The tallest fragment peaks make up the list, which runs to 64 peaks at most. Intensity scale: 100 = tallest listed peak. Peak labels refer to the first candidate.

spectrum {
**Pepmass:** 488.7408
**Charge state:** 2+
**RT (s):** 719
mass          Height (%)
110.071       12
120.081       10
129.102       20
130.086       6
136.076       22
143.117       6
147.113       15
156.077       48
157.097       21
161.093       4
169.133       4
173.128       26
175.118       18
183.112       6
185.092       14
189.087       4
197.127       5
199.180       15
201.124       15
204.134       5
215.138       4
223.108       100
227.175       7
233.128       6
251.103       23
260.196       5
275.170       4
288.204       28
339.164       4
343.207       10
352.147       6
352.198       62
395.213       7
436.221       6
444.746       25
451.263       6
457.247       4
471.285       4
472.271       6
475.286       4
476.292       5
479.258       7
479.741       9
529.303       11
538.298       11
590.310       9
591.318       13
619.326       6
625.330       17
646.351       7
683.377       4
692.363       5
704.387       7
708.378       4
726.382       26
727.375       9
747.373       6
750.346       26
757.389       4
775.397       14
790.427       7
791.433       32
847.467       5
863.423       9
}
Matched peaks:
156.077 y1
352.198 y3
451.263 y4
538.298 y5
625.330 y6
726.382 y7
251.103 b2
352.147 b3
436.221 y8-H2O^2
223.108 a2
161.093 int TS-CO
169.133 int VP-CO
189.087 int TS
197.127 int VP
110.071 Imm-H
136.076 Imm-Y
Putative IDs:
1) SYTSSVPVH (0.99)
PTMs: none
Chemical formula: C43H65N11O15
Monoisotopic mass: 975.4662 Da
Precursor error: +0.9 ppm
Backbone bonds with an ion: 6 of 8
Organism: Scophthalmus maximus
Precursor neutral mass: 975.467 Da
Cleavage: one end was not made by the enzyme
Stretches of unproven order: S1-Y2, P7-V8

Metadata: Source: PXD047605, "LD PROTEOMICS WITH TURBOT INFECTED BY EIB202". The sample was prepared from Scophthalmus maximus. The sample: material: liver lipid droplets; time: 48 hours post-injection; treatment: PBS injection (control). The sample was digested using trypsin. Instrument and fragmentation method: Q Exactive HF, HCD.